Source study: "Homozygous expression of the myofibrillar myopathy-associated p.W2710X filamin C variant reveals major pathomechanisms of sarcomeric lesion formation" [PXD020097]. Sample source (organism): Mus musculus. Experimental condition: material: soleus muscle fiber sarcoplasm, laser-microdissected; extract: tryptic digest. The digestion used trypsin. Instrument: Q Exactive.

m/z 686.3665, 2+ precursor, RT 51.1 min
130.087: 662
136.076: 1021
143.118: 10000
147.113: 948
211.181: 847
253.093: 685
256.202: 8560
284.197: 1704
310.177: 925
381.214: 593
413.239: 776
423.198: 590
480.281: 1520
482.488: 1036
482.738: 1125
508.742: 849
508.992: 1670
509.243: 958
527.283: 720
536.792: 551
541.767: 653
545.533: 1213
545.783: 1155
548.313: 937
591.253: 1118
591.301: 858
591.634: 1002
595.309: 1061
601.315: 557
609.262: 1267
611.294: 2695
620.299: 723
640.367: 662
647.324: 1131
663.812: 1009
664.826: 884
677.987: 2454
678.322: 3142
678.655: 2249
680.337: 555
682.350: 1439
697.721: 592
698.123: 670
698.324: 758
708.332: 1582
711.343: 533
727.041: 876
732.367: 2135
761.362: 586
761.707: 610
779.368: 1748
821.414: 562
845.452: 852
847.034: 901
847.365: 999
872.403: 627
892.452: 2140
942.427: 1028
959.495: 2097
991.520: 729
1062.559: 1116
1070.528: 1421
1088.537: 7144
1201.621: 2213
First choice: (cam)-IIENLHDVAYK
Confidence: likely, 80%
Other candidates: nothing close
Fragment annotation: y1 147.11 | y2 310.18 | y3 381.21 | y4 480.28 | y5 595.31 | y6 732.37 | y7 845.45 | y8 959.50 | y9 1088.54 | y10 1201.62 | y10++ 601.32 | b2 284.20 | b3 413.24 | b4 527.28 | b5 640.37 | b7 892.45 | b8 991.52 | b9 1062.56 | y1-NH3 130.09 | y9-H2O 1070.53 | a1 143.12 | a2 256.20 | internal HD 253.09 | internal HDVA 423.20 | immonium Y 136.08